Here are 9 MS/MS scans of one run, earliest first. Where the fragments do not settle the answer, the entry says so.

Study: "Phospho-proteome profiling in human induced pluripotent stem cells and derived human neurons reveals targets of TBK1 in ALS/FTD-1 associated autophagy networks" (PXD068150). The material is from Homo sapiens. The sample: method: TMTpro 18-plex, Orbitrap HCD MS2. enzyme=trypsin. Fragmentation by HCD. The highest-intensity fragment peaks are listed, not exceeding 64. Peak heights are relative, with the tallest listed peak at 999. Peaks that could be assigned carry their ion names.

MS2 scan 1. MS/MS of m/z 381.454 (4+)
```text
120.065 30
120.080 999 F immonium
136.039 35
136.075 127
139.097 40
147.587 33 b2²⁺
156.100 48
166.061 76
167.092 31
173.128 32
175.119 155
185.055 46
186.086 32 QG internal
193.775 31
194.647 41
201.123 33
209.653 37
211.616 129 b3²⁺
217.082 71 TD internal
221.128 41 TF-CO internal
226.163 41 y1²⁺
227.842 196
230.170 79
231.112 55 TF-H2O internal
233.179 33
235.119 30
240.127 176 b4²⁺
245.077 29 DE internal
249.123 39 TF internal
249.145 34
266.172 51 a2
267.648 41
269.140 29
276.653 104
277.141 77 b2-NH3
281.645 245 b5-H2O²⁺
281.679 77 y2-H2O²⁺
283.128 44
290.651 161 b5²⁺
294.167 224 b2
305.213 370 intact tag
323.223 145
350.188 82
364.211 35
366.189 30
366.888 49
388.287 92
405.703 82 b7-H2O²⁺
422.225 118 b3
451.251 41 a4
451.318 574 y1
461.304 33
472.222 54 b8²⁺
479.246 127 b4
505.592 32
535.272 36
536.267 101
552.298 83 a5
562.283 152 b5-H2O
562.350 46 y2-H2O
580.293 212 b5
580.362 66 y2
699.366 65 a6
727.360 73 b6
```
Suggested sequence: RHQGTFTDEK(tmtpro)
Estimated confidence: 0.99
Alternative assignments: n/a
Chemical formula: C59[13C]7H104N18[15N]2O21 | Protein match: SWI/SNF complex subunit SMARCC1 (SMARCC1, Q92922)

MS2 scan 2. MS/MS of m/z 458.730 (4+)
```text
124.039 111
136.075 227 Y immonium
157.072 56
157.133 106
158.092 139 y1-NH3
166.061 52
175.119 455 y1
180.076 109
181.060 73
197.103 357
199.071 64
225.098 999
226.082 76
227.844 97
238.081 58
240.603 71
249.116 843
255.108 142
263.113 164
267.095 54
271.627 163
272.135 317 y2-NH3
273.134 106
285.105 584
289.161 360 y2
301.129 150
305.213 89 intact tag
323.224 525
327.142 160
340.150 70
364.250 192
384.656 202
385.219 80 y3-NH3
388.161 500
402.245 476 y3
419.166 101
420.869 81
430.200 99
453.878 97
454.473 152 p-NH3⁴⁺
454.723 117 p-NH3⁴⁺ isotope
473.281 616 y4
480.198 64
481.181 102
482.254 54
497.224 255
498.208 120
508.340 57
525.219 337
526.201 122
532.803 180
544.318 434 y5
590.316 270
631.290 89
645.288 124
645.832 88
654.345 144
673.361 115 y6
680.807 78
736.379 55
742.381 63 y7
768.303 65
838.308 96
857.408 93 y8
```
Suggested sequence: (tmtpro)-QNYHQDS(-h2o)EAAINR
Estimated confidence: 0.75
Alternative assignments: (tmtpro)-QNYHQDSE(-h2o)AAINR - 0.05; (tmtpro)-QNYHQD(-h2o)SEAAINR - 0.05
The fragments leave the site open.
Protein match: Ferritin heavy chain (FTH1, P02794)

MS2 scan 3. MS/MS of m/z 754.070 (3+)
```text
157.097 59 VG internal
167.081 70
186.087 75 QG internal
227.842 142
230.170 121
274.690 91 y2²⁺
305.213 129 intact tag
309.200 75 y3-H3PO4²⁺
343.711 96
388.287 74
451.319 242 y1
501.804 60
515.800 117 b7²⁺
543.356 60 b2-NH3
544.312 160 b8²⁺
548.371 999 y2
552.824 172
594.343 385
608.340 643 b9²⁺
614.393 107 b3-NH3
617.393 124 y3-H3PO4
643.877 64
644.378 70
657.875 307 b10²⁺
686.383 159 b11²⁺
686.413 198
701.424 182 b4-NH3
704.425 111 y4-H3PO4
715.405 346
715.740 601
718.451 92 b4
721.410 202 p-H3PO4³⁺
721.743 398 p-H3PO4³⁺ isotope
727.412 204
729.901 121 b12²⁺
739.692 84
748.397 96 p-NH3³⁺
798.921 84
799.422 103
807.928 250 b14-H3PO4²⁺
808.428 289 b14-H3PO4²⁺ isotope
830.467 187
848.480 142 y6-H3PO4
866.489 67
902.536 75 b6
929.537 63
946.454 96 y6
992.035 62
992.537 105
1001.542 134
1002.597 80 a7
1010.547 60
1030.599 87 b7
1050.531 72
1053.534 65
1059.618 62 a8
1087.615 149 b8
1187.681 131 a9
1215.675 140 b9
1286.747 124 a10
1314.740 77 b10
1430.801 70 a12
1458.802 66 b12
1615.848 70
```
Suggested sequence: (tmtpro)-RVASPSQGQVGSSS(ph)PK(tmtpro)
Estimated confidence: 0.99
Alternative assignments: n/a
Chemical formula: C80[13C]14H161N24[15N]4O33P | Protein match: Plakophilin-4 (PKP4, Q99569)

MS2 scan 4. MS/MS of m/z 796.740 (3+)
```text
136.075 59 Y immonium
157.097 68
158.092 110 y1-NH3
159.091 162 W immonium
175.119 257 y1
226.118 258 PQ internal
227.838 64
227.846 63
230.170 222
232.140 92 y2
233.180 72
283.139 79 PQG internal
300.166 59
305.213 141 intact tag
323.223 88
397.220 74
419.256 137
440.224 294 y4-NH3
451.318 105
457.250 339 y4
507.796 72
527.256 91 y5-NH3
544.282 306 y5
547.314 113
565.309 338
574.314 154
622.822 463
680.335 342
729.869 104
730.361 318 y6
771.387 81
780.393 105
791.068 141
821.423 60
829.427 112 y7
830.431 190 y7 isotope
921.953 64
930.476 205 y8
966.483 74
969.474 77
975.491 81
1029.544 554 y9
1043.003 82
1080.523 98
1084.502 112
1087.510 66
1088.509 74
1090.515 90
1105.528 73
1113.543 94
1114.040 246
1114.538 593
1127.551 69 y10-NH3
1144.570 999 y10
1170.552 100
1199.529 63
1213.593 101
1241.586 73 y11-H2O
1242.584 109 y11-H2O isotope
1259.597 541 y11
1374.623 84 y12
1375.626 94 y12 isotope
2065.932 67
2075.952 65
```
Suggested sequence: (tmtpro)-FRNQYDN(deam)DVTVWSPQGR via the M+1 peak
Estimated confidence: 0.55
Alternative assignments: (tmtpro)-FRNQYDNDVTVWSPQGR via the M+2 peak - 0.30
Deamidation and a 13C precursor both add about 1 Da.
Protein match: Proteasome subunit alpha type-1 (PSMA1, P25786)

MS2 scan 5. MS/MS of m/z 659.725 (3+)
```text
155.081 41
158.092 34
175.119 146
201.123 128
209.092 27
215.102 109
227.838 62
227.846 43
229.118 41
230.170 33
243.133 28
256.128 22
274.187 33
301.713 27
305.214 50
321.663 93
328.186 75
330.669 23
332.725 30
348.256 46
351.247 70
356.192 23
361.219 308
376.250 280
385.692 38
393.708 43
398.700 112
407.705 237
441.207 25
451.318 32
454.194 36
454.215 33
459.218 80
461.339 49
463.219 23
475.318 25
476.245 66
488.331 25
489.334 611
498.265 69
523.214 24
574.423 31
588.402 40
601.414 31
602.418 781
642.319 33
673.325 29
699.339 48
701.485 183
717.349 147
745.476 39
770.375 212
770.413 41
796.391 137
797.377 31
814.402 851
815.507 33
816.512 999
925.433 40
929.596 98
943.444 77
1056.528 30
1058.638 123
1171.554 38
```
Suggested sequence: not identified

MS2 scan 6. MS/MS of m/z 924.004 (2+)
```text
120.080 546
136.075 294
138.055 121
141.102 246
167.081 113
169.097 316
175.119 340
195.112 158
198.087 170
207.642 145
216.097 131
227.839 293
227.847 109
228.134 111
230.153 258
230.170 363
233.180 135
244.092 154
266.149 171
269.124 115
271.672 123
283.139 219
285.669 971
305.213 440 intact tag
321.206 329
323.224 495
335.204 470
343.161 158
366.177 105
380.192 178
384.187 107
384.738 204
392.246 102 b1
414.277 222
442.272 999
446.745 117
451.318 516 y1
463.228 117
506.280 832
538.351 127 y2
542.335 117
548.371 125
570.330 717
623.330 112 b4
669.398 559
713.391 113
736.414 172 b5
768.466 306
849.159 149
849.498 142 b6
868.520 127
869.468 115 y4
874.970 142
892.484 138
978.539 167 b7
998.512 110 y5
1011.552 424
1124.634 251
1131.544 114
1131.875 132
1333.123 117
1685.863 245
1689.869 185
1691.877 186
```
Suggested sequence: (tmtpro)-SSSGLLEW(ox)ESK(tmtpro)
Estimated confidence: 0.40
Alternative assignments: n/a

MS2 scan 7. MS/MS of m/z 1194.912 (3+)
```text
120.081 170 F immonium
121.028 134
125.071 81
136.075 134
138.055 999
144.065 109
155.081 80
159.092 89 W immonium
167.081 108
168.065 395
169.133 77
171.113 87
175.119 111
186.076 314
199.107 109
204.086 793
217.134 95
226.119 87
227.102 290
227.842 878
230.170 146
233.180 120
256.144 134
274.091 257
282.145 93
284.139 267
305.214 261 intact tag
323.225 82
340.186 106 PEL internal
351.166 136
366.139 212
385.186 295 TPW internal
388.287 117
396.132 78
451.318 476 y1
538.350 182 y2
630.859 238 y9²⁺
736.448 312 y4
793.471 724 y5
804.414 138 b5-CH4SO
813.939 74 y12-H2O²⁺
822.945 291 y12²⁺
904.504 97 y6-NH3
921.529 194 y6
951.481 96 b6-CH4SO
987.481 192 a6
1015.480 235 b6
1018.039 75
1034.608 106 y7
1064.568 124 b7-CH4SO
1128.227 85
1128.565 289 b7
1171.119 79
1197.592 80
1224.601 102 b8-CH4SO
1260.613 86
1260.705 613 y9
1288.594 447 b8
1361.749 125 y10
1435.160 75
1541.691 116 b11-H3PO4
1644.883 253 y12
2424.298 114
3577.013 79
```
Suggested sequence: (tmtpro)-SNM(ox)TNFLC(cam)PSS(ph)PTTPWTPELQGPTSK(tmtpro)
Estimated confidence: 0.70
Alternative assignments: (tmtpro)-SNM(ox)TNFLC(cam)PS(ph)SPTTPWTPELQGPTSK(tmtpro) - 0.15; (tmtpro)-SNM(ox)TNFLC(cam)PSSPTT(ph)PWTPELQGPTSK(tmtpro) - 0.05
The fragments leave the site open.
Protein match: Rho guanine nucleotide exchange factor 5 (ARHGEF5, Q12774)

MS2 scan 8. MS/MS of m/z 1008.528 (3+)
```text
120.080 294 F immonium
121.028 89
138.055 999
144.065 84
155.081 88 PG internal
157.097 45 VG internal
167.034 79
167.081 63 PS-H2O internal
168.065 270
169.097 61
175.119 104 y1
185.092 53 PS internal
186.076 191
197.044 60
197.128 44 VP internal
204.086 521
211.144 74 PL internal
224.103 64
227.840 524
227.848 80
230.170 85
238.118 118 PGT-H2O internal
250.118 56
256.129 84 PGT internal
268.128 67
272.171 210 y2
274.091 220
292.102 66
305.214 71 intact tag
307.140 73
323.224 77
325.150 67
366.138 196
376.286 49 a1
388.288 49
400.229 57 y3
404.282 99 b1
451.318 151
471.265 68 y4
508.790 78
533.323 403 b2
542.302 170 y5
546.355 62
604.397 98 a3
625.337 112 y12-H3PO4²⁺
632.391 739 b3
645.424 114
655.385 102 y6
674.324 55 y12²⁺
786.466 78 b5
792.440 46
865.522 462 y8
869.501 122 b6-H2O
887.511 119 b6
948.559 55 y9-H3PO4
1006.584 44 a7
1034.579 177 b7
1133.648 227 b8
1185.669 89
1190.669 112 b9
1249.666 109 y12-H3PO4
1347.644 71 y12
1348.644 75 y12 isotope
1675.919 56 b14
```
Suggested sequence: (tmtpro)-VEVPGTFVGPSTLSPGM(ox)T(ph)PLLAAQPR via the M+1 peak
Estimated confidence: 0.80
Alternative assignments: (tmtpro)-VEVPGTFVGPSTLSP(ox)GMT(ph)PLLAAQPR via the M+1 peak - 0.20
The fragments leave the site open.
Protein match: Sal-like protein 4 (SALL4, Q9UJQ4)

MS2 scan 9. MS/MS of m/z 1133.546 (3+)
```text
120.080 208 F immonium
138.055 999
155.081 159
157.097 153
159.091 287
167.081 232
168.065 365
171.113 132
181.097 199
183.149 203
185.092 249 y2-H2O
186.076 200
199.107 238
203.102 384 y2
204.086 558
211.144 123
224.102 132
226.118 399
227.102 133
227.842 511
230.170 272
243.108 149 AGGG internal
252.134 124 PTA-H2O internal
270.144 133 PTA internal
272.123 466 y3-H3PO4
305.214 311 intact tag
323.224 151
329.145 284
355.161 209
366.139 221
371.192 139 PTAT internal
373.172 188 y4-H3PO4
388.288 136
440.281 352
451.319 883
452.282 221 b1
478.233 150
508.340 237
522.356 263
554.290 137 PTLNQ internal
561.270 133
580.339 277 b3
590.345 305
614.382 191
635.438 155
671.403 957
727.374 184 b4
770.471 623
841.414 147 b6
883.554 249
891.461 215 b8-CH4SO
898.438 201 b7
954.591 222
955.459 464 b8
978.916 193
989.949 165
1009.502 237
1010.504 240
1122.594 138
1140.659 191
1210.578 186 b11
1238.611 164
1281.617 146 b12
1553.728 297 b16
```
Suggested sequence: (tmtpro)-FGAM(ox)GGGGPSAAGGGTPQPTATPTLNQLLTS(ph)PS
Estimated confidence: 0.65
Alternative assignments: (tmtpro)-FGAM(ox)GGGGPSAAGGGTPQPTAT(ph)PTLNQLLTSPS - 0.10; (tmtpro)-FGAM(ox)GGGGPSAAGGGTPQPT(ph)ATPTLNQLLTSPS - 0.05
The fragments leave the site open.
Protein match: AT-rich interactive domain-containing protein 1A (ARID1A, O14497)